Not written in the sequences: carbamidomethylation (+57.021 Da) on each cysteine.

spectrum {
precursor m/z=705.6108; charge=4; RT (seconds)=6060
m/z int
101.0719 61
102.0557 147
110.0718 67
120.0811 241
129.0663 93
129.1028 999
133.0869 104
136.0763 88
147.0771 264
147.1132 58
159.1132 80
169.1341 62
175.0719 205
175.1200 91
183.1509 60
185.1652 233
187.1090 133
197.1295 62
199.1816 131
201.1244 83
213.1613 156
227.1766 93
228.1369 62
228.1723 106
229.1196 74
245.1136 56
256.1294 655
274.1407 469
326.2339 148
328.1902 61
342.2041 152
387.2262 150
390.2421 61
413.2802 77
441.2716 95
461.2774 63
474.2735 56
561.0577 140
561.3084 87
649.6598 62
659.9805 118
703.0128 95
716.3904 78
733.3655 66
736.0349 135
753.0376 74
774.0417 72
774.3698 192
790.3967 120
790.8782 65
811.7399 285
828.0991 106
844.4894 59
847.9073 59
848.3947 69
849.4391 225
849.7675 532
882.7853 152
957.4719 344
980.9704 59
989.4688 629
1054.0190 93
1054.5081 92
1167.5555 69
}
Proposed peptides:
- SSVLLDVKPWDDETDM[+15.9949]KKLEEAVR: probable
Mass error: +2.9 ppm
Share of listed intensity explained: 53%
Bonds covered: 11 of 23
Residues whose order the peaks leave open: D6-K8, P9-W10, D12-K17, L19-E20, E21-V23
Annotated peaks: immonium E = 102.0557, a2 = 147.0771, b2 = 175.0719, y1 = 175.1200, b3-H2O = 256.1294, b3 = 274.1407, LDV internal = 328.1902, LLD internal = 342.2041, b4 = 387.2262, SVLL internal = 413.2802, VLLD internal = 441.2716, b9-H2O++ = 461.2774, y4 = 474.2735, y16+++ = 659.9805, y6 = 716.3904, y19+++ = 774.0417, y19+++ isotope = 774.3698, y13++ = 790.3967, y20+++ = 811.7399, y7 = 844.4894, y14++ = 847.9073, y21+++ = 849.4391, y21+++ isotope = 849.7675, y16-CH4SO++ = 957.4719, y16-NH3++ = 980.9704, y16++ = 989.4688

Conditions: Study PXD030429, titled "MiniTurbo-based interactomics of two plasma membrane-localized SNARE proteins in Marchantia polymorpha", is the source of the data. The sample under study is from Marchantia polymorpha. Peptides were produced with trypsin as the protease. Measured on Q Exactive (HCD).